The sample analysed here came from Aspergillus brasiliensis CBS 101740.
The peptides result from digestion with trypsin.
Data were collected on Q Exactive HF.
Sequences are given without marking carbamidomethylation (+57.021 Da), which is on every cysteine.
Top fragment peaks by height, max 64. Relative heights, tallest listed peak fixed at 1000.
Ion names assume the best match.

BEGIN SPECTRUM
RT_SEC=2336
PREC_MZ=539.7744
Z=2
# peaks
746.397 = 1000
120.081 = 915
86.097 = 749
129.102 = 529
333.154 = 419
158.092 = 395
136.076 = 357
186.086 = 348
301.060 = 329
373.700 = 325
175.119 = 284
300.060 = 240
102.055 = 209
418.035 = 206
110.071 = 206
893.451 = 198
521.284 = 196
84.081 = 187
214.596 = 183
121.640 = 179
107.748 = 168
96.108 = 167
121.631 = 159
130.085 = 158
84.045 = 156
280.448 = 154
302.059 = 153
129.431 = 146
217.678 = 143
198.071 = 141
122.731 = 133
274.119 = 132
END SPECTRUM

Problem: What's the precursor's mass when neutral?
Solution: Neutral mass = 2 × (m/z − 1.00728) = 1077.534 Da.

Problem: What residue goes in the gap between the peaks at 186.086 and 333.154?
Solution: Delta = 147.068; match: phenylalanine (F) (residue mass 147.068).

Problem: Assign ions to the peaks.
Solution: y1 = 175.119; y4 = 521.284; y6 = 746.397; y6(2+) = 373.700; y7 = 893.451; b2 = 186.086; b3 = 333.154; a2 = 158.092; imm. Q-17 = 84.045; imm. F = 120.081

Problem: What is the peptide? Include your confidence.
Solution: NAFPQFAQR
Assignment confidence: probable